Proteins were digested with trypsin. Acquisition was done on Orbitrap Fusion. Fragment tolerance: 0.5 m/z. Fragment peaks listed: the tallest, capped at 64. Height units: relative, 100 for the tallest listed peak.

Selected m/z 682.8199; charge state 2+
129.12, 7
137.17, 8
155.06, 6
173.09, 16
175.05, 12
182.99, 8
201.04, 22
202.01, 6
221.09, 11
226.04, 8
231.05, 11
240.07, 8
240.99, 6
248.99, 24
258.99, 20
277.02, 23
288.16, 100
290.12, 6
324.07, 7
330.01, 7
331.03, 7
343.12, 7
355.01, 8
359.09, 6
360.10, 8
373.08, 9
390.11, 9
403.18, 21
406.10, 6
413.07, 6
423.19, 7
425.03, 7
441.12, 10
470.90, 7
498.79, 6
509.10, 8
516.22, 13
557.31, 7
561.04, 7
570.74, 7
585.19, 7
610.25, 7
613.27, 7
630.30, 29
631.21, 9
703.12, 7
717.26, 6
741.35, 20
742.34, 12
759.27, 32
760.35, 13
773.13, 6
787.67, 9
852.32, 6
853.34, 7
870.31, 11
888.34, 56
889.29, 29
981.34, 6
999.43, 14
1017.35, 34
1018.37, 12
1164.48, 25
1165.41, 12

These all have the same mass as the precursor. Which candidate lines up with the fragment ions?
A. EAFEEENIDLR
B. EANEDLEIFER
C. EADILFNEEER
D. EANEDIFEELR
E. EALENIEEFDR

Final answer: A, EAFEEENIDLR. How many b and y ions does each candidate match? 11 for A, 3 for B, 3 for C, 4 for D and 5 for E.

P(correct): 99%
Peak labels:
y2	288.16
y7	888.34
y8	1017.35
y6	759.27
y7 isotope	889.29
y5	630.30
y9	1164.48
b2	201.04
y3	403.18
y6-H2O	741.35
a2	173.09
y8-H2O	999.43
y6 isotope	760.35
y4	516.22
y8 isotope	1018.37
y9 isotope	1165.41
y1	175.05
y7-H2O	870.31
y5 isotope	631.21
b2-H2O	182.99
y8++	509.10
y5-NH3	613.27
b3-NH3	331.03
b3-H2O	330.01
b6-H2O	717.26